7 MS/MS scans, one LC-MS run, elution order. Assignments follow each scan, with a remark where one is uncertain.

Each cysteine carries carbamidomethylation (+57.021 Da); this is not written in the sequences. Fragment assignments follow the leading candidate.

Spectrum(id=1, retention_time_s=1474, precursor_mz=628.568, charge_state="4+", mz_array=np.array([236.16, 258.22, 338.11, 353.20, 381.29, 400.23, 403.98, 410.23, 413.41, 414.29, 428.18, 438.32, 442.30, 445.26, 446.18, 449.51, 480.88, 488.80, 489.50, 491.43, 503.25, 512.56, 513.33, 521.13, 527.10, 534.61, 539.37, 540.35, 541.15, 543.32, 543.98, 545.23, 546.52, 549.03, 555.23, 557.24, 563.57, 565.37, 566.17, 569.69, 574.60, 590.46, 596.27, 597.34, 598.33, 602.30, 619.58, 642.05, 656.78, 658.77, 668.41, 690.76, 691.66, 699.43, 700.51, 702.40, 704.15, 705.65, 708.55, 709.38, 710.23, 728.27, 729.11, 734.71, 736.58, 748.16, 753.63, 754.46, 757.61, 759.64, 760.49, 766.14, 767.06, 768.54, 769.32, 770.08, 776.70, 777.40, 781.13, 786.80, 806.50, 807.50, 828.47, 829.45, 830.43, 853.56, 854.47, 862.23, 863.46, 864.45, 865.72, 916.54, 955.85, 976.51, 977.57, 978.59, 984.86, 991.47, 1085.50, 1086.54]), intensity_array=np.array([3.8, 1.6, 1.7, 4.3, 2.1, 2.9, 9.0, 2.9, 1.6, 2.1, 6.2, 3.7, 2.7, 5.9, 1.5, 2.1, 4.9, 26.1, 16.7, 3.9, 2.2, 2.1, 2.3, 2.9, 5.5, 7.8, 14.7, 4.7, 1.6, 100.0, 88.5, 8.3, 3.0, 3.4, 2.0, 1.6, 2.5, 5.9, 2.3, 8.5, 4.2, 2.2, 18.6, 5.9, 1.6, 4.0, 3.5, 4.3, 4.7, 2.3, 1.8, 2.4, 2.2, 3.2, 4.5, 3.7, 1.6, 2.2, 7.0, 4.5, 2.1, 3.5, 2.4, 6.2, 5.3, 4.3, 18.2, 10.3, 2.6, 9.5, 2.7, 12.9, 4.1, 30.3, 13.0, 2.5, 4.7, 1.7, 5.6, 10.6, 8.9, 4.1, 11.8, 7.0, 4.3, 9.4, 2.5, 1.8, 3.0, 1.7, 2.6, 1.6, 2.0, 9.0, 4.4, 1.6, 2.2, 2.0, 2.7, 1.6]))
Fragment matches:
- 236.16: b3-18
- 403.98: y8^2
- 442.30: y4
- 488.80: y10^2
- 539.37: y5
- 540.35: y5 M+1
- 569.69: b19^3
- 596.27: y6
- 597.34: y6 M+1
- 602.30: b7
- 753.63: y24^3
- 759.64: b17-18^2
- 766.14: y16^2
- 768.54: b17^2
- 786.80: y25^3
- 806.50: y8
- 807.50: y8 M+1
- 853.56: b19^2 or b10
- 863.46: y9
- 864.45: y9 M+1
- 976.51: y10
- 977.57: y10 M+1
Top hit: GPVGPHGPPGKDGTSGHP[Oxidation]GPIGPP[Oxidation]GPR
ID confidence: 0.70
Competing matches: none close

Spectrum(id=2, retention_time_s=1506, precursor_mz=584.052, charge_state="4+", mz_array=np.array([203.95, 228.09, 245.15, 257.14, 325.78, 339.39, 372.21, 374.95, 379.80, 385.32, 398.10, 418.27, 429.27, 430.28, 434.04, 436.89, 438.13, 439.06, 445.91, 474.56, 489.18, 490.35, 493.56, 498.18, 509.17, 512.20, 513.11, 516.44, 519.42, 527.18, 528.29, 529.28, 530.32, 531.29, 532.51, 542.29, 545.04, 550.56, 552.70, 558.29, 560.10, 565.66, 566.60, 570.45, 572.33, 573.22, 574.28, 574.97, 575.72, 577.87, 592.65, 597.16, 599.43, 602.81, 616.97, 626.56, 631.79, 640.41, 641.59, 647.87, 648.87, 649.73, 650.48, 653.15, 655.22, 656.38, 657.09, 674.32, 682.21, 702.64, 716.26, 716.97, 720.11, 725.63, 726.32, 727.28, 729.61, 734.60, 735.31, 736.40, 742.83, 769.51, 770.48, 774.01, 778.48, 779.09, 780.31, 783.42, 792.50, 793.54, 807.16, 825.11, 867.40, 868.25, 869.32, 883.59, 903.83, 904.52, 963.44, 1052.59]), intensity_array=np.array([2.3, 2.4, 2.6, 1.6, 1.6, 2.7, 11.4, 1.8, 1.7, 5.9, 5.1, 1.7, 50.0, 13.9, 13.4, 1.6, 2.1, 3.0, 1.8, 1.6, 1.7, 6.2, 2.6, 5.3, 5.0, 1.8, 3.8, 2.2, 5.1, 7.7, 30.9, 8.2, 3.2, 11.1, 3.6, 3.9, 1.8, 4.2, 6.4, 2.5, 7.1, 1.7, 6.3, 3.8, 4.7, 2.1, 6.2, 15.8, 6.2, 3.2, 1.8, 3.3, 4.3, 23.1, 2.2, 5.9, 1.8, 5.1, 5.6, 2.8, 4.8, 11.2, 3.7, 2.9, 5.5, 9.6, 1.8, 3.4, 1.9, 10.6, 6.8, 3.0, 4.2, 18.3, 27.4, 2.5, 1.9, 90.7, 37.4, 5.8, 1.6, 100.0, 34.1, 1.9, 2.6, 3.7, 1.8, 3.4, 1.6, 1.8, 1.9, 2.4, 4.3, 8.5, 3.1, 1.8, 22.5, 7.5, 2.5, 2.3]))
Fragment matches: no ion series assigned
Top hit: none found

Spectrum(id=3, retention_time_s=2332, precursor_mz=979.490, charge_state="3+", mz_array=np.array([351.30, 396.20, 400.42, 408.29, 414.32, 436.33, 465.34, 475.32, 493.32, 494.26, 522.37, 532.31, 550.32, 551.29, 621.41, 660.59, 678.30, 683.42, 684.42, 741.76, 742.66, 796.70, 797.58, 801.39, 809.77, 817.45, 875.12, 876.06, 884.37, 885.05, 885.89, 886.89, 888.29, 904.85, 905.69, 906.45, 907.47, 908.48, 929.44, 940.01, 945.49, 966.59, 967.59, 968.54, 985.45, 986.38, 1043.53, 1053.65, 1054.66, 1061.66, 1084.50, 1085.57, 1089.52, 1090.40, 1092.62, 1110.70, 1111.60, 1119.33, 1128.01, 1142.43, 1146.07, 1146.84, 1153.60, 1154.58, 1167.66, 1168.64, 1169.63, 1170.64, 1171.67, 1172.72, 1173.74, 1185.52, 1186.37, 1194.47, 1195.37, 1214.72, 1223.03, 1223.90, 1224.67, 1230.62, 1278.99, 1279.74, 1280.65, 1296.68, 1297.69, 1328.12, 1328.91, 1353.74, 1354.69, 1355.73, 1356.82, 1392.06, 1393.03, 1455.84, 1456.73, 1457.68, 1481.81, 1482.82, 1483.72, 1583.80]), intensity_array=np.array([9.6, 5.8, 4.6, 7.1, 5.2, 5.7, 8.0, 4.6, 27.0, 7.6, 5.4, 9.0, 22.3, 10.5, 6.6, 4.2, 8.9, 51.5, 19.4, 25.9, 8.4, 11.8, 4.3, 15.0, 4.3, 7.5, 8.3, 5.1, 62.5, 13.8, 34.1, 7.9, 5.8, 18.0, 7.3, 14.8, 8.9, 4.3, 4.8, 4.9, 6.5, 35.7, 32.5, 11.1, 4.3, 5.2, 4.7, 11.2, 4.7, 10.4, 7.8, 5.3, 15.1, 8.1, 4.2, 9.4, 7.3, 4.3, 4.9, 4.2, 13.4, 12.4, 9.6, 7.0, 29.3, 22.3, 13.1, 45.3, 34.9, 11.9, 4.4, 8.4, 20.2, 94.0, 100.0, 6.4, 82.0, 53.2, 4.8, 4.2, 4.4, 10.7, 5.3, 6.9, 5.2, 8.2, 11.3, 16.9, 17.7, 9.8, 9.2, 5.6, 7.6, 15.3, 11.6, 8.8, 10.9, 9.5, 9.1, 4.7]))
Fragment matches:
- 400.42: y4
- 465.34: a6
- 475.32: b6-18
- 493.32: b6
- 494.26: b6 M+1
- 532.31: b7-18
- 550.32: b7
- 551.29: b7 M+1
- 683.42: y7
- 684.42: y7 M+1
- 741.76: y16^2
- 796.70: y26^3 or y8
- 817.45: b10
- 875.12: y19-18^2
- 884.37: y19^2
- 885.89: b20^2 or y29^3
- 904.85: y30^3 or b21-18^2
- 966.59: y10
- 1053.65: y11
- 1054.66: y11 M+1
- 1089.52: y24^2
- 1092.62: y12-18
- 1110.70: y12
- 1111.60: y12 M+1
- 1153.60: b14-17
- 1154.58: b14-17 M+1
- 1167.66: y13
- 1168.64: y13 M+1
- 1170.64: b14
- 1171.67: b14 M+1
- 1194.47: y26^2
- 1223.03: y27^2
- 1296.68: y14
- 1297.69: y14 M+1
- 1328.12: y29^2
- 1353.74: y15
- 1354.69: y15 M+1
- 1455.84: b17
- 1456.73: b17 M+1
- 1481.81: y16
- 1482.82: y16 M+1
- 1583.80: b18
Top hit: GPAGPIGPP[Oxidation]GPAGQP[Oxidation]GDKGEGGSP[Oxidation]GLP[Oxidation]GIAGPR
ID confidence: 0.55
Competing matches: GPAGPIGPP[Oxidation]GP[Oxidation]AGQPGDKGEGGSP[Oxidation]GLP[Oxidation]GIAGPR (0.10)
The doubt is over which residue is modified.

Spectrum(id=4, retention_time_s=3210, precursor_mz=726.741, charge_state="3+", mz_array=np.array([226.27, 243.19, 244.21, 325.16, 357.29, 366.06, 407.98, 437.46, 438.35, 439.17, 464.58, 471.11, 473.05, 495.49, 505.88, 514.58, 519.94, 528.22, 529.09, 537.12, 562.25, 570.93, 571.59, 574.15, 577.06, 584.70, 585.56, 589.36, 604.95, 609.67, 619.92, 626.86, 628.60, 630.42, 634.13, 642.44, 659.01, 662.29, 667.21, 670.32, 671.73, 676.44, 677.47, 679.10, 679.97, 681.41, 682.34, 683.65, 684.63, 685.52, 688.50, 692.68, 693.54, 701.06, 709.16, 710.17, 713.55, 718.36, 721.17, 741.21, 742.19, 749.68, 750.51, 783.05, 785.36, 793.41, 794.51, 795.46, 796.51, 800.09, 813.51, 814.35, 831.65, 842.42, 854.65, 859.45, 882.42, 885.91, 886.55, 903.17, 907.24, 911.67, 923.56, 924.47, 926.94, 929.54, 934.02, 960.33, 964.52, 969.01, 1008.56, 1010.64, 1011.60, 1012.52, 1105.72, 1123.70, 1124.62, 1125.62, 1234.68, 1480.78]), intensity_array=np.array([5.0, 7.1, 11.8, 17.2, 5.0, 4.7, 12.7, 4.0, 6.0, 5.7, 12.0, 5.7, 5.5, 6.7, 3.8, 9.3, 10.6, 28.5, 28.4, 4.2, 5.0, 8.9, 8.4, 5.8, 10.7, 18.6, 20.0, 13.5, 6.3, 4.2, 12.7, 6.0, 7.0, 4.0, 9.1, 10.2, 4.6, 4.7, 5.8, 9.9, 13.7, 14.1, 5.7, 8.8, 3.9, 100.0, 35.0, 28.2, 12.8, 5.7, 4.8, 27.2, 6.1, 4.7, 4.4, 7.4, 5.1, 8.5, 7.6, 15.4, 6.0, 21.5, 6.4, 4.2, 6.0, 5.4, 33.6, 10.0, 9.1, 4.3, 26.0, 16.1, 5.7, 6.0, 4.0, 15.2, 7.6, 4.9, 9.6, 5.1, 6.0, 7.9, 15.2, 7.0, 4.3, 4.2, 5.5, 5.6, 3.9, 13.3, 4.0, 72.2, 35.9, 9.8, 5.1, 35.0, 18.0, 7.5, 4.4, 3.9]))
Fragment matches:
- 226.27: y2-18
- 244.21: y2
- 357.29: y3
- 464.58: b7^2
- 505.88: y9^2
- 528.22: b8^2
- 584.70: b9^2
- 589.36: b4
- 628.60: b10^2
- 676.44: b5
- 677.47: b5 M+1
- 681.41: y6
- 682.34: y6 M+1
- 683.65: y12^2
- 692.68: b11^2
- 749.68: b12^2
- 794.51: y7
- 813.51: b6
- 814.35: b6 M+1
- 854.65: b14^2
- 911.67: b15^2
- 923.56: y8
- 924.47: y8 M+1
- 1010.64: y9
- 1011.60: y9 M+1
- 1105.72: y10-18
- 1123.70: y10
- 1124.62: y10 M+1
- 1234.68: y11-17
- 1480.78: b12-17
Top hit: [Carbamyl]-RLYLSHNQLSEIPLNLPK
ID confidence: 0.75
Competing matches: none close

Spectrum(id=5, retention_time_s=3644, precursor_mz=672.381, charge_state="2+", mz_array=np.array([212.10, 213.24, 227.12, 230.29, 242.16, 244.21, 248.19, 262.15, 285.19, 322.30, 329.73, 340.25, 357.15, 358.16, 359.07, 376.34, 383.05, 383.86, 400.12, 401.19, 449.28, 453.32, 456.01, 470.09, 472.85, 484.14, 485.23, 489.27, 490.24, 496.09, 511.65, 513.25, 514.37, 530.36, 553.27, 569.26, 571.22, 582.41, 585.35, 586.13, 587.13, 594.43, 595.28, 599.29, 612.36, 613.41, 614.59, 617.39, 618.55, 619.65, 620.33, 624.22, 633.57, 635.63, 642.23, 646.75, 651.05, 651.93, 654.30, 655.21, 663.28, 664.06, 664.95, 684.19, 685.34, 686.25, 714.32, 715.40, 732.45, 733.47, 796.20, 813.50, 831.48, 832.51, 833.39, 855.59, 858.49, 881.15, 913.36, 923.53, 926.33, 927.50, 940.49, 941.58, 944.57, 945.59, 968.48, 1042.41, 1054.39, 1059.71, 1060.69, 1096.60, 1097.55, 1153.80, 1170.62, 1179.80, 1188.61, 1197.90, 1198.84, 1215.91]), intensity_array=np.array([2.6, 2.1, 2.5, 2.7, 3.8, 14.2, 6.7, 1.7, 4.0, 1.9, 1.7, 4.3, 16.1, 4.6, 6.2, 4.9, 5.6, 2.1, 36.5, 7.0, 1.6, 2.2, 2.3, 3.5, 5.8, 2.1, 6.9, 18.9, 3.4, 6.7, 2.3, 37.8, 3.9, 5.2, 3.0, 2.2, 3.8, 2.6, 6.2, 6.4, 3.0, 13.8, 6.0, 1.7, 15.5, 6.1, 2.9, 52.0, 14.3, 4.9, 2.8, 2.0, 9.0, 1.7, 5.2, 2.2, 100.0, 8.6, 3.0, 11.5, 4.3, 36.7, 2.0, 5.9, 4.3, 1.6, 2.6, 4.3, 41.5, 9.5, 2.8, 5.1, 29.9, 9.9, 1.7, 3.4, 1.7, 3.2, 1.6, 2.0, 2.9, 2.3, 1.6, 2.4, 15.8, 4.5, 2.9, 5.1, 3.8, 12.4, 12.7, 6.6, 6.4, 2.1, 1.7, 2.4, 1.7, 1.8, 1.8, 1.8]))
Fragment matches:
- 248.19: y2
- 285.19: b2
- 376.34: y3
- 400.12: b3
- 401.19: b3 M+1
- 485.23: a4
- 489.27: y4
- 490.24: y4 M+1
- 513.25: b4
- 514.37: b4 M+1
- 594.43: y10^2 or b5-18
- 612.36: b5
- 613.41: b5 M+1
- 617.39: y5
- 618.55: y5 M+1
- 714.32: y6-18
- 715.40: y6-17
- 732.45: y6
- 733.47: y6 M+1
- 813.50: y7-18
- 831.48: y7
- 832.51: y7 M+1
- 855.59: b7
- 944.57: y8
- 945.59: y8 M+1
- 968.48: b8
- 1059.71: y9
- 1096.60: b9
Top hit: [Carbamyl]-LQDLVDKLQTK
ID confidence: 0.90
Competing matches: none close

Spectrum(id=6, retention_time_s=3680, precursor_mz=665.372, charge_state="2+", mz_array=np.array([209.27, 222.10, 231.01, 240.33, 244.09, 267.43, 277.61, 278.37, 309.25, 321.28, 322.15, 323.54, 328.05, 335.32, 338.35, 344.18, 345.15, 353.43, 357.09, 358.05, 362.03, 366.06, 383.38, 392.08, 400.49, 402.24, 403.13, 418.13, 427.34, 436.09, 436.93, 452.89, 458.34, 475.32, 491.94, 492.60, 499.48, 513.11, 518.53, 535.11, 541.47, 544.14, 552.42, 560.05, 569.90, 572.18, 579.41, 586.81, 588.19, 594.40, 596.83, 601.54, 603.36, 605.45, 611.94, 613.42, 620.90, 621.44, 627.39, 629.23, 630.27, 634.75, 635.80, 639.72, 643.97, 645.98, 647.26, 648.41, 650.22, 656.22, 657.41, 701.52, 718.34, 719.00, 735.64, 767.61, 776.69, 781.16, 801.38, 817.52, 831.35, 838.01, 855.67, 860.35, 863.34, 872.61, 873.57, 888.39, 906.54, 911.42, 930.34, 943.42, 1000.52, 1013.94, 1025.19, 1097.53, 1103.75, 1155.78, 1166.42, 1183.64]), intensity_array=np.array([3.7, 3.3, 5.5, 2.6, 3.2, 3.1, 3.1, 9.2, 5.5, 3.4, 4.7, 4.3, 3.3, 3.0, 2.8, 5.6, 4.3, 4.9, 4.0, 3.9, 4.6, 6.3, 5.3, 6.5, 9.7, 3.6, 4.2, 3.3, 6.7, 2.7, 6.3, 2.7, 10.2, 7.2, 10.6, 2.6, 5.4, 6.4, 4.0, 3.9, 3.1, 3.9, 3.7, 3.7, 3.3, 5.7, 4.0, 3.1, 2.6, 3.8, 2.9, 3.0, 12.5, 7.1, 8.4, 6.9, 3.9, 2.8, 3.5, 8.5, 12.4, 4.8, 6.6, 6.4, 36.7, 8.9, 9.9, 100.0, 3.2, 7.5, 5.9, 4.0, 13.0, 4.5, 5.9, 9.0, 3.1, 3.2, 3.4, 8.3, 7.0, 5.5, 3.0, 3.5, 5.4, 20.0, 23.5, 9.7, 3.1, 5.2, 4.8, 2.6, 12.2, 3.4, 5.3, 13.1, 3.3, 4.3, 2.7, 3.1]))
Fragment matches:
- 344.18: y3-18
- 400.49: y7-18^2 or b3
- 458.34: y4-17
- 475.32: y4
- 594.40: b5-18
- 603.36: y5
- 718.34: y6
- 817.52: y7
- 1183.64: b10
Top hit: [Carbamyl]-LQDLVDKLQSK
ID confidence: 0.90
Competing matches: none close

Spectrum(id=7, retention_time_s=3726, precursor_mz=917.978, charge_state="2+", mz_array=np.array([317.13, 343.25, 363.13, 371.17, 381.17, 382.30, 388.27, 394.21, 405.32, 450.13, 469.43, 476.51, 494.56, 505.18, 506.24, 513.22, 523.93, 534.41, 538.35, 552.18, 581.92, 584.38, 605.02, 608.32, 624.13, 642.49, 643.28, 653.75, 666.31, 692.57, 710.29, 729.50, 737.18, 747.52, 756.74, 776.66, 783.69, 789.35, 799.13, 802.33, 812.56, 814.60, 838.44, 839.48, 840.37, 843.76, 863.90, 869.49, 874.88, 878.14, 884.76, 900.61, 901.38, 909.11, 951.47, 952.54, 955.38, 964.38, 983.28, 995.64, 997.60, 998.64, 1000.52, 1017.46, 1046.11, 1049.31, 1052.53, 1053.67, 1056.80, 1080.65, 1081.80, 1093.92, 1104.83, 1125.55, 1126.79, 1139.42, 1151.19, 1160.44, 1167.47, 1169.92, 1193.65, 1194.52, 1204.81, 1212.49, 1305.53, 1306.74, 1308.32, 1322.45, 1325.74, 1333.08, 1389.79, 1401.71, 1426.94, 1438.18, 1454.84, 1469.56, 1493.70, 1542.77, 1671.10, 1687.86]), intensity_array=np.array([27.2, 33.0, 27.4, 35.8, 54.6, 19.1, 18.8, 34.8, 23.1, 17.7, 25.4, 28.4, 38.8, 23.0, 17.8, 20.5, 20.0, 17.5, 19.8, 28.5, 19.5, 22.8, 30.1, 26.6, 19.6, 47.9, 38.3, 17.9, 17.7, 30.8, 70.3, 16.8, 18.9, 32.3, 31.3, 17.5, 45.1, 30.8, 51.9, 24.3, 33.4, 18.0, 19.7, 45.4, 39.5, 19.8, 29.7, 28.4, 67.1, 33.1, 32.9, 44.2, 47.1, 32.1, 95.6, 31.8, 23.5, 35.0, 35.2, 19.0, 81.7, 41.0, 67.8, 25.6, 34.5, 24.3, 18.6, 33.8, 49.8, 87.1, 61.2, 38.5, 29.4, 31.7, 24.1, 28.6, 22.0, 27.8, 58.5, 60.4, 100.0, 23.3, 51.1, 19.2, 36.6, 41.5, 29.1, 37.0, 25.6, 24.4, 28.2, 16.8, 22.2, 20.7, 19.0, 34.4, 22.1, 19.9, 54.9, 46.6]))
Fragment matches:
- 343.25: b3
- 363.13: y3-18
- 381.17: y3
- 476.51: y8^2
- 513.22: b5
- 642.49: b6
- 710.29: y6
- 838.44: y7
- 909.11: precursor-18^2
- 951.47: y8
- 952.54: y8 M+1
- 997.60: b9
- 998.64: b9 M+1
- 1080.65: y9
- 1081.80: y9 M+1
- 1125.55: b10
- 1193.65: y10
- 1194.52: y10 M+1
- 1212.49: b11
- 1322.45: y11
- 1454.84: b13
Top hit: TLQGLEIELQSQ[Deamidated]LSM[Oxidation]K
ID confidence: 0.80
Competing matches: TIQGLEIELQSQ[Deamidated]LSM[Oxidation]K (0.15)
These differ only by I and L, which have the same mass.

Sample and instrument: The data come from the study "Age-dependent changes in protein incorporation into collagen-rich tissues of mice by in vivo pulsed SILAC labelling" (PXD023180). The sample analysed here came from Mus musculus. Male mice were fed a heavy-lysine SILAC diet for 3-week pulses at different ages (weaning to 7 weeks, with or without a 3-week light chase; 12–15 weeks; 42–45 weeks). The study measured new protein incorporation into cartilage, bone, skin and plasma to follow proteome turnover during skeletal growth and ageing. The protein sample was treated with trypsin for digestion. The spectra were recorded with CID fragmentation. MS2 resolution: low (0.5 m/z tolerance).